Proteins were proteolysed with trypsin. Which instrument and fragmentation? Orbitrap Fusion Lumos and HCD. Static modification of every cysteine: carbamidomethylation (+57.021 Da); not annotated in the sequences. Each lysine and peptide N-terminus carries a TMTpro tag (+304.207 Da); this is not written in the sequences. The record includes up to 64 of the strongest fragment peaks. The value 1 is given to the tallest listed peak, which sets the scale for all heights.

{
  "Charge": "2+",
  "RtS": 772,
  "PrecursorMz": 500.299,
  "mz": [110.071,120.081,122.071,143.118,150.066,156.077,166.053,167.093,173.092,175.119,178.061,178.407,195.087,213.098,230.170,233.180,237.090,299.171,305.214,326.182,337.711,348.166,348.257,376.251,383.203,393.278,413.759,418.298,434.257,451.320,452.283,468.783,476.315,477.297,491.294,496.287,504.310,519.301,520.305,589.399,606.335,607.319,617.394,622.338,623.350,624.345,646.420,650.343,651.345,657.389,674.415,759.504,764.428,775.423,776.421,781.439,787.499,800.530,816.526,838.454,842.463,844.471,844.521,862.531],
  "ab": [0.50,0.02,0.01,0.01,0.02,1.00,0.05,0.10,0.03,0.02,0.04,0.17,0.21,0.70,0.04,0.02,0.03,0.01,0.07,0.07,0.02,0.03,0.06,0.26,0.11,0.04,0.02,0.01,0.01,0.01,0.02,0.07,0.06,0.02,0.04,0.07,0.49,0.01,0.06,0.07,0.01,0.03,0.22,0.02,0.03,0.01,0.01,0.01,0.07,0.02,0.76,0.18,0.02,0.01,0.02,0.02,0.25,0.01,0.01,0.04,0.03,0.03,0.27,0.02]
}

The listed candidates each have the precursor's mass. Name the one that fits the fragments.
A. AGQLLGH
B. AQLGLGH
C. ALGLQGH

B, i.e. AQLGLGH. Matched b and y ions stand at 8 for A, 12 for B and 6 for C.

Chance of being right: 99%
Peak assignments: 156.077 = y1+, 674.415 = b4+, 213.098 = y2+, 110.071 = Imm-H, 504.310 = b2+, 844.521 = b6+, 376.251 = b1+, 787.499 = b5+, 617.394 = b3+, 195.087 = y2-H2O+, 759.504 = a5+, 383.203 = y4+, 589.399 = a3+, 496.287 = y5+, 305.214 = cleaved tag, 326.182 = y3+, 476.315 = a2+, 348.257 = a1+, 491.294 = prec-H2O++, 607.319 = y6-NH3+, 657.389 = b4-NH3+, 816.526 = a6+, 646.420 = a4+, 299.171 = internal QLG, 624.345 = y6+